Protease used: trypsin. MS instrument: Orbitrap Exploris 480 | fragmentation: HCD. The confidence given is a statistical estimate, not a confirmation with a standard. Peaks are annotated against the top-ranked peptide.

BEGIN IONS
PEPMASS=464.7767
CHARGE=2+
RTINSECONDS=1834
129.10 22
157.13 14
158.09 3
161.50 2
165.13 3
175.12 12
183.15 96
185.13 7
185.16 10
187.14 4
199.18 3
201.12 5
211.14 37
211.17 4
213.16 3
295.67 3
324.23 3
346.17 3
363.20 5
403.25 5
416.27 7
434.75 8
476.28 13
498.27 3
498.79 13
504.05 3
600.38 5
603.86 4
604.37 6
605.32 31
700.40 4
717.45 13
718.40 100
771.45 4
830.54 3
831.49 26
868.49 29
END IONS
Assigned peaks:
y1 +R 175.12
y3 +TS 363.20
y4 +L 476.28
y5 +E 605.32
y6 +L 718.40
y7 +I 831.49
b2 +PI 211.14
b3 +L 324.23
y1-NH3 158.09
y3-NH3 346.17
y6-H2O 700.40
a2 183.15
Ranked matches:
1) PILELTSR, 99%
PTMs: none; Calculated mass: 927.5389 Da; Intensity explained: 64%; Bond coverage: 6 of 7; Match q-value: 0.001; Order not shown by the fragments: T6-S7